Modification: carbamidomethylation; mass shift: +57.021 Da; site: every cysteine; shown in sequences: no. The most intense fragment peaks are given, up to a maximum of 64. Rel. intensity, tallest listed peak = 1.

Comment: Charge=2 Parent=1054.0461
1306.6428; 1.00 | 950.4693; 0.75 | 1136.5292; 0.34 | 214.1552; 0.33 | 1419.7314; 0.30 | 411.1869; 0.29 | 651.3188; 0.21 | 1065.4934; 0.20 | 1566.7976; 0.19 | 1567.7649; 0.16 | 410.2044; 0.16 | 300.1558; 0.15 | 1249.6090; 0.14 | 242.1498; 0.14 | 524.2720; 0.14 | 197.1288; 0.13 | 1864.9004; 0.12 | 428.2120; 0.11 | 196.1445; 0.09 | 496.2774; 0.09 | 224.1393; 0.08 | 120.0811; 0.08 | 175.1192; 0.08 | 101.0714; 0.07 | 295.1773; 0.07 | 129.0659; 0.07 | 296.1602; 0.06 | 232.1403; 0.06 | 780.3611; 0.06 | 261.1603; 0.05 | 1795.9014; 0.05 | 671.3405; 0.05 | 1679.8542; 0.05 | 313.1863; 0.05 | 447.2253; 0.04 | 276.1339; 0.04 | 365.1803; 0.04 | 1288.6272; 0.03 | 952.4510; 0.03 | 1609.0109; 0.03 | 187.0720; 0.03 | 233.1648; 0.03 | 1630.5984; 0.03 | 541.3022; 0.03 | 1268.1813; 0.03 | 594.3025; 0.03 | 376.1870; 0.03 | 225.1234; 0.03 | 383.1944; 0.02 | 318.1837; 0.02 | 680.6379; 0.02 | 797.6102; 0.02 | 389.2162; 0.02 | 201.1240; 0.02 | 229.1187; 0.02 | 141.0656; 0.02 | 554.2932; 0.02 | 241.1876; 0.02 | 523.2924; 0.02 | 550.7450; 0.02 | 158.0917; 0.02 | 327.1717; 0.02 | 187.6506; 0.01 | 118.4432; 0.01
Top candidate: QIADLFLGLADGLEGGSFAGR (confidence 0.99)
PTMs: none
Elemental formula: C94H147N25O30
Error: +1.5 ppm
Cleavages seen: 15 of 20
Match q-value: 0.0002
Source protein: Glycine reductase complex protein GrdD (grdD, S5ZS10)
Protein positions: 6-26
Observed mass: 2106.078 Da
Order not fixed by the main ion series: Q1-I2, G12-L13, G16-A19
What each peak is:
- 101.0714: a1+
- 120.0811: immonium F
- 129.0659: int. AG
- 158.0917: y1-NH3+
- 175.1192: y1+
- 187.0720: int. AD
- 201.1240: int. DL-CO
- 214.1552: a2+
- 224.1393: b2-H2O+
- 225.1234: b2-NH3+
- 229.1187: int. DL
- 232.1403: y2+
- 233.1648: int. LF-CO
- 242.1498: b2+
- 261.1603: int. LF
- 276.1339: int. FAG
- 295.1773: b3-H2O+
- 296.1602: b3-NH3+
- 300.1558: int. IAD
- 313.1863: b3+
- 318.1837: int. FLG
- 376.1870: int. DLF
- 410.2044: b4-H2O+
- 411.1869: b4-NH3+
- 428.2120: b4+
- 447.2253: int. ADLF
- 523.2924: b5-H2O+
- 524.2720: b5-NH3+
- 541.3022: b5+
- 594.3025: y6+
- 651.3188: y7+
- 671.3405: b6-NH3+
- 780.3611: y8+
- 950.4693: y10+
- 1065.4934: y11+
- 1136.5292: y12+
- 1249.6090: y13+
- 1288.6272: y14-H2O+
- 1306.6428: y14+
- 1419.7314: y15+
- 1566.7976: y16+
- 1679.8542: y17+

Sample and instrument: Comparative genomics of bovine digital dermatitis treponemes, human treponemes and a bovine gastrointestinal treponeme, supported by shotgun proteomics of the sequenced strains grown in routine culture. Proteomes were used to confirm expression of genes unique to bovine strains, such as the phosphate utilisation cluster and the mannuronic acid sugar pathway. Conditions of this sample: organism: Treponema pedis; material: cell pellet. The digest was prepared with trypsin. The mass spectrometer was Q Exactive.